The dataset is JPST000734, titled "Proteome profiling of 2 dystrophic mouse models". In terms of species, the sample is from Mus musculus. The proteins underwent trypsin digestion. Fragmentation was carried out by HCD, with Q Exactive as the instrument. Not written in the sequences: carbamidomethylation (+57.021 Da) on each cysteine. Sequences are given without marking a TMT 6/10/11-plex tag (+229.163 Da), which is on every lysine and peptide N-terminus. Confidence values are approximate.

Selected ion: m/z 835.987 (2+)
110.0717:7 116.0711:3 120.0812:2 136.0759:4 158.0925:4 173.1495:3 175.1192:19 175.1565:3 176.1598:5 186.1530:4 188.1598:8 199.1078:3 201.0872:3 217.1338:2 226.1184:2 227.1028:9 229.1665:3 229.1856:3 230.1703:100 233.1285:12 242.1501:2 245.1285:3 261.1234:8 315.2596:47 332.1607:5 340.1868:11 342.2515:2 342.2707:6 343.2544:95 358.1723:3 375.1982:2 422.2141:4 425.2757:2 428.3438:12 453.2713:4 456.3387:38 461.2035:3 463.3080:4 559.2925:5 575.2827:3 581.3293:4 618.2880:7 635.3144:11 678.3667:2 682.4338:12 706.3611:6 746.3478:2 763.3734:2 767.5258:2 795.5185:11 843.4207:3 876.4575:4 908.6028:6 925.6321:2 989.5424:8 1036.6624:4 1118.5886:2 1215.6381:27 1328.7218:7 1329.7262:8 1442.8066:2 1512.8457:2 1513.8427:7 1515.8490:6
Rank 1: LLPELLQPYAER
Chance of being right: 99%
PTMs: only the fixed ones
Molecular formula: C75[13C]4H128N17[15N]O21
Theoretical neutral mass: 1669.9606 Da
Matched intensity: 83%
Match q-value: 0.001
Organism: Mus musculus
Observed mass: 1669.959 Da
Order not shown by the fragments: P8-Y9, A10-E11
Peak identities:
mz,ion
175.1192,y1+ +R
375.1982,y3+ +AE
635.3144,y5+ +PY
763.3734,y6+ +Q
876.4575,y7+ +L
989.5424,y8+ +L
1118.5886,y9+ +E
1215.6381,y10+ +P
1328.7218,y11+ +L
343.2544,b1+ +L
456.3387,b2+ +L
682.4338,b4+ +PE
795.5185,b5+ +L
908.6028,b6+ +L
1036.6624,b7+ +Q
158.0925,y1-NH3+
358.1723,y3-NH3+
618.2880,y5-NH3+
746.3478,y6-NH3+
315.2596,a1+
428.3438,a2+
767.5258,a5+
199.1078,internal-PE-CO
201.0872,internal-AE
226.1184,internal-QP
227.1028,internal-PE
233.1285,internal-PY-CO
242.1501,internal-LQ
261.1234,internal-PY
332.1607,internal-PYA
340.1868,internal-LPE
453.2713,internal-LPEL
461.2035,internal-PYAE
581.3293,internal-PELLQ
136.0759,imm Y
230.1703,whole tag
1329.7262,y11+ 13C